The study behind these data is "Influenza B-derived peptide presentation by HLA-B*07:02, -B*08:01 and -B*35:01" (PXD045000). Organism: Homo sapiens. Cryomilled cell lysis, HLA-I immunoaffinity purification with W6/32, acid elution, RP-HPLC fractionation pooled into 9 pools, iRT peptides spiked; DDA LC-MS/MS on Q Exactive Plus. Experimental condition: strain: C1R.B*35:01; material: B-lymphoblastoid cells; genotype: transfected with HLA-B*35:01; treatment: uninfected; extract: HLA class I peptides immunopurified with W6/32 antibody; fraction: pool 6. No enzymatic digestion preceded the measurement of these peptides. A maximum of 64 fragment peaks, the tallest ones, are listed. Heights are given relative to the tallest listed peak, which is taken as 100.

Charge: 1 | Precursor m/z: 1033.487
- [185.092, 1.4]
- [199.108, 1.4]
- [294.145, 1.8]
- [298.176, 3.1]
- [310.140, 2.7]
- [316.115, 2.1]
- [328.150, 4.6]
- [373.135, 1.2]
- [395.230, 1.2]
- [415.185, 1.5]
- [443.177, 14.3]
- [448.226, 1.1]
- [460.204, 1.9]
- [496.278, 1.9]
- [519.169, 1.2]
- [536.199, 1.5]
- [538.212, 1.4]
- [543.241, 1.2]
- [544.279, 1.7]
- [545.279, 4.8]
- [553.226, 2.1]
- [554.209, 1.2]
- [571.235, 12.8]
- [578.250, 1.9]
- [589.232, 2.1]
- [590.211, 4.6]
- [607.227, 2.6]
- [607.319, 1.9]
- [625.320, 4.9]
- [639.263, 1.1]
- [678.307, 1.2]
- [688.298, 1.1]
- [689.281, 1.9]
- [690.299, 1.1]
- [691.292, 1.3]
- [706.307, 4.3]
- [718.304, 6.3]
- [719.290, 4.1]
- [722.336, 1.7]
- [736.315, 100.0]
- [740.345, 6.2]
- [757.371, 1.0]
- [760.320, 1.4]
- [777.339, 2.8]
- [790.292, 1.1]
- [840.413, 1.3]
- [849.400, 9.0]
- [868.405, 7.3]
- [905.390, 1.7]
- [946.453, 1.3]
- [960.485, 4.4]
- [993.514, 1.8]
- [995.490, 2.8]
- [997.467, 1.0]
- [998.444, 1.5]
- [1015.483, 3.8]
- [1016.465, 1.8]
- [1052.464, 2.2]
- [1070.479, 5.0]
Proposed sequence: SPIPTEDQF
How sure: high
Runners-up: nothing close
Molecular formula: C46H68N10O17
Intensity explained: 73%
From protein: Phosphatidate phosphatase LPIN2 (LPIN2, Q92539)
Location: 106-114
Organism: Homo sapiens
Residues whose order the peaks leave open: none
Interpreted peaks:
mz,ion
294.145,y2 +QF
538.212,y4 +ED
639.263,y5 +T
736.315,y6 +P
849.400,y7 +I
946.453,y8 +P
185.092,b2 +SP
298.176,b3 +I
395.230,b4 +P
496.278,b5 +T
625.320,b6 +E
740.345,b7 +D
868.405,b8 +Q
718.304,y6-H2O
719.290,y6-NH3
722.336,b7-H2O
840.413,a8
1015.483,precursor-H2O
1016.465,precursor-NH3
199.108,int. PT
310.140,int. PTE-H2O
328.150,int. PTE
373.135,int. EDQ
443.177,int. PTED
571.235,int. PTEDQ